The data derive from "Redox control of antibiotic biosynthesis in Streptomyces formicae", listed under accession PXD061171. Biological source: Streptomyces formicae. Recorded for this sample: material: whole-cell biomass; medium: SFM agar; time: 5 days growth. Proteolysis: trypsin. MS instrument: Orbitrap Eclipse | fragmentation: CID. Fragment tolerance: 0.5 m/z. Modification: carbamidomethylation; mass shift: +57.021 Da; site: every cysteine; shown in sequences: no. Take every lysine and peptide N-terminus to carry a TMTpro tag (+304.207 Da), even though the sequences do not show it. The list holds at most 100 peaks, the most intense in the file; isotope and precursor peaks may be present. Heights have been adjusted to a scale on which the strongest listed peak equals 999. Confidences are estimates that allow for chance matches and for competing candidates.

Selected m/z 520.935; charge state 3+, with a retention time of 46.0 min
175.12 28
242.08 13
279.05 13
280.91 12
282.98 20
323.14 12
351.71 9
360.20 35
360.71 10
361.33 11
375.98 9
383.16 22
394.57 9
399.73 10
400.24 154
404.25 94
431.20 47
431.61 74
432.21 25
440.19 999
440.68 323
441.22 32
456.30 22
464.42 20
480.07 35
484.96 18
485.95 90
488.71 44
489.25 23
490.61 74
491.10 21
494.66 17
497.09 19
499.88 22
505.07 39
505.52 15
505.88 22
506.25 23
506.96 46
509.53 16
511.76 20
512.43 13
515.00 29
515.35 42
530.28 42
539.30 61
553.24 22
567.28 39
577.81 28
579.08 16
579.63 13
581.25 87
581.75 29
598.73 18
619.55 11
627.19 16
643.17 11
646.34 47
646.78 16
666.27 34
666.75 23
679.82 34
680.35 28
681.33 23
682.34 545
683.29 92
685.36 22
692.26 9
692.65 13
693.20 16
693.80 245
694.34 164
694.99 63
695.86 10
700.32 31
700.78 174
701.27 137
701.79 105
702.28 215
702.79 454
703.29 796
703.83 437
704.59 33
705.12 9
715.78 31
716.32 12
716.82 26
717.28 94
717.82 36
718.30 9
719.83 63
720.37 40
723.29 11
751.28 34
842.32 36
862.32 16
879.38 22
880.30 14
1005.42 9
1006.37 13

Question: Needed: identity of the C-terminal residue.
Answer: Arginine, symbol R.

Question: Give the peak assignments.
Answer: 175.12: y(1)+, 360.20: y(5)++, 400.24: y(3)+, 404.25: b(1)+, 440.19: y(6)++, 567.28: b(2)+, 581.25: b(6)++, 682.34: b(3)+, 683.29: b(3)+ isotope, 693.80: b(8)++, 702.28: y(5)-NH3+, 842.32: b(4)+, 879.38: y(6)+, 880.30: y(6)+ isotope

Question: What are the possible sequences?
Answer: VYDCYRPQR (confident, 99%)

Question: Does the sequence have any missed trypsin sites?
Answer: None present.

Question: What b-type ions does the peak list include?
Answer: b1, b2, b3, b4, b6 and b8.

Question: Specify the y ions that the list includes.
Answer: y1, y3, y5 and y6.

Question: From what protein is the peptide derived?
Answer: D-alanyl-D-alanine dipeptidase (KY5_1125, A0A291Q3P6), residues 101 to 109 (not unique: other genes encoding it, 1).